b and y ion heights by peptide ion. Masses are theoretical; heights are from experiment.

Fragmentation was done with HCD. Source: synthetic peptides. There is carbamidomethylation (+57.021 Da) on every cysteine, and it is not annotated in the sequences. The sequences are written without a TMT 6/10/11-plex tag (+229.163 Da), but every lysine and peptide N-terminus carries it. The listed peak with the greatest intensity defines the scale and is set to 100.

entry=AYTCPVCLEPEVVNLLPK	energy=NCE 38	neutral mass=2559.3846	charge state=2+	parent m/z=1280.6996
m/z | I | ion
:-: | :-: | :-:
473.328 | 100 | y2
725.349 | 25 | b4
464.271 | 15 | b2
301.207 | 14 | b1
565.318 | 14 | b3
921.470 | 13 | b6
1323.627 | 13 | b9
376.276 | 12 | y1
586.413 | 12 | y3
1081.501 | 9 | b7
1194.585 | 7 | b8
813.540 | 4 | y5
699.497 | 3 | y4
912.608 | 3 | y6
1237.772 | 3 | y9
822.402 | 2 | b5
1549.723 | 1 | b11

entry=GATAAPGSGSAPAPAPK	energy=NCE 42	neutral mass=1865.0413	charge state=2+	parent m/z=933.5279
m/z | I | ion
:-: | :-: | :-:
473.328 | 100 | y2
530.314 | 53 | b4
601.351 | 42 | b5
459.276 | 35 | b3
641.418 | 25 | y4
358.229 | 16 | b2
376.276 | 12 | y1
287.192 | 9 | b1
809.508 | 7 | y6
544.366 | 5 | y3
986.510 | 5 | b10
1057.548 | 5 | b11
484.292 | 2 | y8++
712.456 | 2 | y5
755.425 | 2 | b7
842.457 | 2 | b8
899.478 | 2 | b9
880.545 | 1 | y7
1225.637 | 1 | b13
1265.705 | 1 | y12

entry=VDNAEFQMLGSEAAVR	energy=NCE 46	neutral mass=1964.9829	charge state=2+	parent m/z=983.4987
m/z | I | ion
:-: | :-: | :-:
175.119 | 100 | y1
444.266 | 99 | b2
758.388 | 74 | b5
558.308 | 52 | b3
416.262 | 47 | y4
329.239 | 41 | b1
629.346 | 37 | b4
905.457 | 23 | b6
1033.515 | 19 | b7
274.187 | 11 | y2
345.224 | 9 | y3
689.358 | 9 | y7
802.442 | 6 | y8
545.304 | 5 | y5
1208.609 | 5 | y11
632.336 | 4 | y6
933.482 | 4 | y9
1164.556 | 4 | b8
1061.541 | 2 | y10
1522.732 | 2 | y14
1337.652 | 1 | y12

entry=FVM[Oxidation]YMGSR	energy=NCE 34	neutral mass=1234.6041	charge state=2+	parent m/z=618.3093
m/z | I | ion
:-: | :-: | :-:
377.239 | 100 | b1
175.119 | 90 | y1
476.307 | 67 | b2
319.172 | 22 | y3
859.380 | 10 | y7
623.342 | 9 | b3
760.312 | 9 | y6
262.151 | 8 | y2
613.276 | 8 | y5
917.446 | 7 | b5
786.406 | 6 | b4
974.468 | 6 | b6
1061.500 | 6 | b7
450.213 | 3 | y4